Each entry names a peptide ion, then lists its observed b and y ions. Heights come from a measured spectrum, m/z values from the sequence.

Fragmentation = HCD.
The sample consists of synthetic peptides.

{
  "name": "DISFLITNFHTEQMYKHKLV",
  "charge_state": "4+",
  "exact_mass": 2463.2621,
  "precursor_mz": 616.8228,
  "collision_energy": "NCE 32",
  "data": [[118.086,13,"y1"],[229.118,76,"b2"],[231.170,11,"y2"],[316.150,21,"b3"],[359.265,21,"y3"],[394.245,3,"y6++"],[463.219,3,"b4"],[496.324,23,"y4"],[558.952,4,"y13+++"],[576.303,5,"b5"],[592.635,24,"y14+++"],[624.419,6,"y5"],[630.329,30,"y15+++"],[638.840,5,"y10++"],[668.024,18,"y16+++"],[707.369,23,"y11++"],[717.047,4,"y17+++"],[746.058,7,"y18+++"],[773.880,22,"b13++"],[780.903,15,"y12++"],[787.482,6,"y6"],[837.925,26,"y13++"],[888.448,100,"y14++"],[918.523,3,"y7"],[944.991,74,"y15++"],[1001.533,45,"y16++"],[1175.624,3,"y9"],[1276.672,4,"y10"]]
}

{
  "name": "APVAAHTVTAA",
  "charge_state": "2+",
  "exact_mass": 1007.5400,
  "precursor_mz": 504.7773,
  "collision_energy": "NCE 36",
  "data": [[161.092,79,"y2"],[169.097,100,"b2"],[262.140,14,"y3"],[268.166,27,"b3"],[324.677,28,"b7++"],[339.203,27,"b4"],[410.240,11,"b5"],[547.299,25,"b6"],[599.315,15,"y6"],[648.346,26,"b7"],[741.389,17,"y8"],[747.415,18,"b8"],[840.457,22,"y9"]]
}

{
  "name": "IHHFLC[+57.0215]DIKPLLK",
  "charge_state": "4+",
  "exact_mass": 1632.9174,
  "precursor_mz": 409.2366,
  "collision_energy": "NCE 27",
  "data": [[147.113,20,"y1"],[194.608,2,"b3++"],[235.670,20,"y4++"],[251.150,10,"b2"],[260.197,19,"y2"],[268.142,3,"b4++"],[299.718,4,"y5++"],[324.684,9,"b5++"],[356.260,38,"y6++"],[373.281,8,"y3"],[388.209,24,"b3"],[388.871,1,"b9+++"],[404.700,10,"b6++"],[413.773,3,"y7++"],[416.246,2,"y10+++"],[421.222,1,"b10+++"],[458.917,3,"b11+++"],[461.932,12,"y11+++"],[462.213,65,"b7++"],[470.334,100,"y4"],[493.789,19,"y8++"],[496.611,1,"b12+++"],[507.618,64,"y12+++"],[518.755,3,"b8++"],[535.278,19,"b4"],[550.331,7,"y9++"],[582.803,2,"b9++"],[598.429,14,"y5"],[623.865,8,"y10++"],[631.329,5,"b10++"],[648.362,13,"b5"],[687.871,8,"b11++"],[692.394,8,"y11++"],[711.513,3,"y6"],[808.392,2,"b6"],[826.540,4,"y7"],[923.419,20,"b7"],[986.570,3,"y8"],[1036.503,5,"b8"],[1099.654,1,"y9"],[1164.598,1,"b9"]]
}

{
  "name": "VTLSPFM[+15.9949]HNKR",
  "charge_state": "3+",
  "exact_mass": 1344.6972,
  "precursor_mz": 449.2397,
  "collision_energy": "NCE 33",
  "data": [[175.119,46,"y1"],[201.123,38,"b2"],[303.214,8,"y2"],[351.179,8,"y5++"],[417.257,13,"y3"],[424.713,13,"y6++"],[465.231,3,"b8++"],[473.240,100,"y7++"],[516.756,56,"y8++"],[554.316,25,"y4"],[573.298,16,"y9++"],[623.822,15,"y10++"],[645.361,9,"b6"],[701.351,13,"y5"],[848.420,8,"y6"],[945.472,18,"y7"],[1032.504,7,"y8"]]
}

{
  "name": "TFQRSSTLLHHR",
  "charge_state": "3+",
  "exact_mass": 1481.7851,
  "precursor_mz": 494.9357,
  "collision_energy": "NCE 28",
  "data": [[175.119,34,"y1"],[225.122,49,"y3++"],[249.123,7,"b2"],[281.664,26,"y4++"],[312.178,38,"y2"],[338.206,11,"y5++"],[354.177,4,"b6++"],[388.730,5,"y6++"],[404.701,5,"b7++"],[449.237,100,"y3"],[461.243,22,"b8++"],[517.785,6,"b9++"],[553.812,6,"y9++"],[562.321,59,"y4"],[586.315,16,"b10++"],[617.842,72,"y10++"],[620.315,11,"b5"],[654.844,15,"b11++"],[675.405,17,"y5"],[691.376,24,"y11++"],[707.347,6,"b6"],[776.453,5,"y6"],[808.395,39,"b7"],[921.479,43,"b8"],[1034.563,28,"b9"],[1171.622,7,"b10"]]
}

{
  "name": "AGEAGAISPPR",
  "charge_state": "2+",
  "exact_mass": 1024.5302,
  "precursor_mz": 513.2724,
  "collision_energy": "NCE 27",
  "data": [[129.066,36,"b2"],[175.119,26,"y1"],[258.108,51,"b3"],[384.722,37,"y8++"],[569.341,4,"y5"],[768.436,100,"y8"],[851.426,9,"b10"]]
}

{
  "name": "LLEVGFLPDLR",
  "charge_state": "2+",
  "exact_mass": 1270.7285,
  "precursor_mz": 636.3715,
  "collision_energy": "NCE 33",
  "data": [[175.119,23,"y1"],[227.175,74,"b2"],[288.203,57,"y2"],[356.218,47,"b3"],[500.283,32,"y4"],[613.367,20,"y5"],[817.457,100,"y7"],[916.525,32,"y8"],[984.540,13,"b9"],[1045.568,45,"y9"]]
}

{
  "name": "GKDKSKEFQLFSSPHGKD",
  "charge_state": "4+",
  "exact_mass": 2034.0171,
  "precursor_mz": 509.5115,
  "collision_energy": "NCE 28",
  "data": [[134.045,22,"y1"],[186.124,52,"b2"],[228.614,7,"y4++"],[262.140,4,"y2"],[277.140,63,"y5++"],[292.140,3,"y8+++"],[301.151,17,"b3"],[319.161,31,"y3"],[320.656,10,"y6++"],[322.690,9,"b6++"],[350.186,2,"b9+++"],[364.172,16,"y7++"],[387.211,17,"b7++"],[387.880,4,"b10+++"],[421.544,8,"y11+++"],[429.246,9,"b4"],[436.903,6,"b11+++"],[437.706,48,"y8++"],[456.220,34,"y4"],[460.745,22,"b8++"],[465.914,5,"b12+++"],[494.248,47,"y9++"],[507.256,10,"y13+++"],[524.775,46,"b9++"],[536.267,20,"y14+++"],[553.273,52,"y5"],[558.278,13,"y10++"],[572.962,14,"b15+++"],[578.965,35,"y15+++"],[581.317,57,"b10++"],[617.307,100,"y16+++"],[631.812,12,"y11++"],[634.667,16,"b17+++"],[640.305,16,"y6"],[644.373,6,"b6"],[654.851,13,"b11++"],[696.333,3,"y12++"],[698.367,15,"b12++"],[727.337,50,"y7"],[741.883,21,"b13++"],[773.415,7,"b7"],[803.897,5,"y14++"],[874.405,20,"y8"],[987.489,7,"y9"]]
}

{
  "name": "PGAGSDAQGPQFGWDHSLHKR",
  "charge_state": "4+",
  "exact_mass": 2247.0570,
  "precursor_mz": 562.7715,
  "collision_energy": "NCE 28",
  "data": [[155.081,8,"b2"],[175.119,11,"y1"],[226.119,15,"b3"],[283.140,13,"b4"],[303.214,3,"y2"],[320.698,1,"y5++"],[370.172,8,"b5"],[379.197,1,"y9+++"],[389.228,13,"y6++"],[428.220,5,"y10+++"],[440.273,4,"y3"],[446.741,4,"y7++"],[470.906,1,"y11+++"],[485.199,70,"b6"],[503.257,83,"y12+++"],[522.264,39,"y13+++"],[539.781,8,"y8++"],[553.357,3,"y4"],[556.236,30,"b7"],[564.950,5,"y14+++"],[568.291,54,"y9++"],[588.629,1,"y15+++"],[640.389,5,"y5"],[641.826,69,"y10++"],[655.982,1,"y17+++"],[684.295,18,"b8"],[705.855,15,"y11++"],[717.675,1,"y20+++"],[741.316,12,"b9"],[754.381,68,"y12++"],[777.448,9,"y6"],[782.892,100,"y13++"],[846.921,4,"y14++"],[882.440,1,"y15++"],[892.475,1,"y7"],[966.428,3,"b11"],[1135.576,2,"y9"],[1282.644,2,"y10"],[1410.703,1,"y11"]]
}

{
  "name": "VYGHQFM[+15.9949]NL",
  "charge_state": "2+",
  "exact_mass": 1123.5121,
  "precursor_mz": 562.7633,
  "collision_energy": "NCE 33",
  "data": [[132.102,37,"y1"],[246.145,66,"y2"],[263.139,41,"b2"],[293.143,3,"b5++"],[320.160,5,"b3"],[366.677,13,"b6++"],[393.180,29,"y3"],[440.195,25,"b7++"],[457.219,58,"b4"],[497.216,11,"b8++"],[540.249,16,"y4"],[585.278,100,"b5"],[732.346,83,"b6"],[805.366,7,"y6"],[862.388,38,"y7"],[879.382,67,"b7"],[993.425,34,"b8"],[1025.451,17,"y8"]]
}